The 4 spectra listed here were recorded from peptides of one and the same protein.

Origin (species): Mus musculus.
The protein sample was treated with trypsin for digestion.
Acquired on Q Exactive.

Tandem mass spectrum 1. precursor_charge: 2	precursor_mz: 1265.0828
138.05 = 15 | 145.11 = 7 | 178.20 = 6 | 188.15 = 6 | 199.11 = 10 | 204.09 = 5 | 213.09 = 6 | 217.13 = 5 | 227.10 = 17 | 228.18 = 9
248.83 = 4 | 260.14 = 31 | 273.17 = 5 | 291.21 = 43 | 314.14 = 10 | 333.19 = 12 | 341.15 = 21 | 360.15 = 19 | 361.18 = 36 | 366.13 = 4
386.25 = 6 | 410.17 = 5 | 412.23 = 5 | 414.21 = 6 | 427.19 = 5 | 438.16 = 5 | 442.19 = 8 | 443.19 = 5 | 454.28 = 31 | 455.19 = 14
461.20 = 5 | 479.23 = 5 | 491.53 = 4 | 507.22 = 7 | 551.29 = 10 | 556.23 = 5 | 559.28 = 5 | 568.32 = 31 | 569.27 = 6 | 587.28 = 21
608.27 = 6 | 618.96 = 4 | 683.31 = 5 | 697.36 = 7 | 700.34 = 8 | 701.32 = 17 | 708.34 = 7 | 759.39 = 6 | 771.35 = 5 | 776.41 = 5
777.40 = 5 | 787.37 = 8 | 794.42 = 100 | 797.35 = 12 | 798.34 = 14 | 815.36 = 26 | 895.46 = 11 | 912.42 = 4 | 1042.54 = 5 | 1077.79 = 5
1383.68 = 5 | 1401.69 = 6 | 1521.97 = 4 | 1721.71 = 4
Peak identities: y5 = 794.42 | y1 = 291.21 | b2 = 361.18 | y3 = 568.32 | b1 = 260.14 | y2 = 454.28 | b6 = 815.36 | b4 = 587.28 | int(PEN) = 341.15 | int(PFD) = 360.15 | int(PE) = 227.10 | b5 = 701.32 | b6-NH3 = 798.34 | int(PENN) = 455.19 | b6-H2O = 797.35 | a2 = 333.19 | y6 = 895.46 | int(TP) = 199.11 | int(PDT) = 314.14 | y3-NH3 = 551.29 | a6 = 787.37 | int(TPEN) = 442.19 | whole tag = 145.11 | int(PFDF) = 507.22 | y4 = 697.36 | int(PD) = 213.09 | b4-H2O = 569.27 | y10 = 1401.69 | int(PFDFT) = 608.27 | y5-NH3 = 777.40 | y7 = 1042.54 | a4 = 559.28 | b5-H2O = 683.31 | y10-H2O = 1383.68 | y5-H2O = 776.41 | int(DTPF) = 461.20 | b7 = 912.42
Proposed sequence: [iTRAQ4plex]-DTPENNPDTPFDFTPENYK[iTRAQ4plex] [99%]

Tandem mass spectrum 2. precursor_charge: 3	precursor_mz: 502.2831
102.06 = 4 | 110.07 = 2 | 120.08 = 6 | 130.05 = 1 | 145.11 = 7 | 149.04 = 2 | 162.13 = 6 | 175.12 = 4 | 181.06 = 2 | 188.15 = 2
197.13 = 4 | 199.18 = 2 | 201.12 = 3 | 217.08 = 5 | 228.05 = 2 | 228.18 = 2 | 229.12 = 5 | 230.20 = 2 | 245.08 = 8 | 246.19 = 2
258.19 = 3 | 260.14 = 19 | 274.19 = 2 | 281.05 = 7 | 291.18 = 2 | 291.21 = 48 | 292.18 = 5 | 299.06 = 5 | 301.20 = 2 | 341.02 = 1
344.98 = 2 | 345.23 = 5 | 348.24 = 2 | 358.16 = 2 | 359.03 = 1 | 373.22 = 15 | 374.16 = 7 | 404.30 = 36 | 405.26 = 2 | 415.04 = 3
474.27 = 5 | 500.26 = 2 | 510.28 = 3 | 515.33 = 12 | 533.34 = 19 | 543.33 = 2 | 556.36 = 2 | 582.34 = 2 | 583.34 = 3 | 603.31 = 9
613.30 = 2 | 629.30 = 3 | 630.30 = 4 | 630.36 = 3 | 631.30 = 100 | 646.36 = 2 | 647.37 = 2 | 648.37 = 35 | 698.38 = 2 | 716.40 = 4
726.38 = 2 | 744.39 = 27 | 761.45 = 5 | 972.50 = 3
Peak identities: b4 = 631.30 | y1 = 291.21 | y2 = 404.30 | y4 = 648.37 | b5 = 744.39 | b1 = 260.14 | y3 = 533.34 | b2 = 373.22 | y3-H2O = 515.33 | a4 = 603.31 | int(DE) = 245.08 | whole tag = 145.11 | y5 = 761.45 | int(DE-CO) = 217.08 | int(ID) = 229.12 | a2 = 345.23 | a3 = 474.27 | imm E = 102.06 | a5 = 716.40 | y4-H2O = 630.36 | b7 = 972.50 | int(ID-CO) = 201.12 | b4-H2O = 613.30 | b5-H2O = 726.38 | y1-NH3 = 274.19 | int(IDE) = 358.16
Proposed sequence: [iTRAQ4plex]-DIEEIIDELK[iTRAQ4plex] [99%]

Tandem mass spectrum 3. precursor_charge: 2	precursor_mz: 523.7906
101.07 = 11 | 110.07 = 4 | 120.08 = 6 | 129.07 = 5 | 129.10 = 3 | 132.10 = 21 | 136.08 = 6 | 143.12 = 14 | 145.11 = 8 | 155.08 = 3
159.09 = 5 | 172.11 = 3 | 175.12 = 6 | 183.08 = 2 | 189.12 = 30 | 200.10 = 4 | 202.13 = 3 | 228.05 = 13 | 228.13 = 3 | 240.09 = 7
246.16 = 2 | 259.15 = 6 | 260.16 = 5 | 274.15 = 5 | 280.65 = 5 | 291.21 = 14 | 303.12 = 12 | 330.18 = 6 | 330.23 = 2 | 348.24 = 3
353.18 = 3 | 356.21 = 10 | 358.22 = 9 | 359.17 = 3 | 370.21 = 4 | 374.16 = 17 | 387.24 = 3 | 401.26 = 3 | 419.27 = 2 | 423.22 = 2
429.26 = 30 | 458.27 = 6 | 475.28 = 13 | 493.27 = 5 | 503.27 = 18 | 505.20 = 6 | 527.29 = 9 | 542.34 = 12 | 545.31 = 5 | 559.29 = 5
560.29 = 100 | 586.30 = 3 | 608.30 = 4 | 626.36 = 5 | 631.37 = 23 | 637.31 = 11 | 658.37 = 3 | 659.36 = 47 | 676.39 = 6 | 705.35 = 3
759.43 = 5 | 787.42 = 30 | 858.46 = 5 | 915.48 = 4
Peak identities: b5 = 560.29 | b6 = 659.36 | y2 = 189.12 | b7 = 787.42 | a6 = 631.37 | y1 = 132.10 | b4 = 503.27 | a4 = 475.28 | imm Q = 101.07 | b3 = 356.21 | whole tag = 145.11 | imm F = 120.08 | int(AG) = 129.07 | a7 = 759.43 | y3 = 260.16 | b8 = 858.46 | y4-H2O = 370.21 | b9 = 915.48 | int(QA) = 200.10 | b1 = 202.13 | int(PGFG) = 359.17 | int(VQ) = 228.13 | int(PGFGVQ) = 586.30 | int(PG) = 155.08 | int(QA-CO) = 172.11
Proposed sequence: [iTRAQ4plex]-GPGFGVQAGL [99%]

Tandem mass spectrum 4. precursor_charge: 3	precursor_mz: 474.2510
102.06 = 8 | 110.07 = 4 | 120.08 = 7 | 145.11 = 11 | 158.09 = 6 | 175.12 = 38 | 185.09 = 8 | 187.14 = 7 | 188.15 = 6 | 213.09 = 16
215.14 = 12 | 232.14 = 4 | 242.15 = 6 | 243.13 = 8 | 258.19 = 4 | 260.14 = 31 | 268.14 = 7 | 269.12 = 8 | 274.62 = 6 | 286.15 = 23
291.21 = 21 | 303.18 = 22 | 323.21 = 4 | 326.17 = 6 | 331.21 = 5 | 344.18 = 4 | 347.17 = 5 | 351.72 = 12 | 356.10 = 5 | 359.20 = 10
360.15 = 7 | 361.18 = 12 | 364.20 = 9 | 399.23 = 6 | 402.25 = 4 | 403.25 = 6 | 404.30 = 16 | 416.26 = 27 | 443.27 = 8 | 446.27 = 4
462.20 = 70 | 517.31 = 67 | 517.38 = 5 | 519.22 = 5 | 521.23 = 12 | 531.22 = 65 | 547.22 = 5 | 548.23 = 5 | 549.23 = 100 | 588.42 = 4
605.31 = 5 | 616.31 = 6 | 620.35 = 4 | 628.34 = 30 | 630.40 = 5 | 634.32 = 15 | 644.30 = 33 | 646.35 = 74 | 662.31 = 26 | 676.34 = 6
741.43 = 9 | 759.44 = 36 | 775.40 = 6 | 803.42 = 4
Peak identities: b4 = 549.23 | y5 = 646.35 | b3 = 462.20 | y4 = 517.31 | b4-H2O = 531.22 | y1 = 175.12 | y6 = 759.44 | b5-H2O = 644.30 | b1 = 260.14 | y5-H2O = 628.34 | y3 = 416.26 | b5 = 662.31 | y2-NH3 = 286.15 | y2 = 303.18 | a5 = 634.32 | int(TL) = 215.14 | a4 = 521.23 | whole tag = 145.11 | y6-H2O = 741.43 | imm E = 102.06 | int(LE) = 243.13 | int(TL-CO) = 187.14 | int(LQ) = 242.15 | b6 = 775.40 | y3-NH3 = 399.23 | y1-NH3 = 158.09 | int(LET-H2O) = 326.17 | b2 = 347.17 | a1 = 232.14 | int(LET) = 344.18
Proposed sequence: [iTRAQ4plex]-DSDSILETLQR [99%]

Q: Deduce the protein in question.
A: NADH dehydrogenase [ubiquinone] flavoprotein 2, mitochondrial (Ndufv2, Q9D6J6).

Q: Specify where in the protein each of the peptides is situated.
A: DTPENNPDTPFDFTPENYK (42-60), DSDSILETLQR (143-153), DIEEIIDELK (199-208), GPGFGVQAGL (239-248).

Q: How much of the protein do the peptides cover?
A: 20% (50 of 248 residues).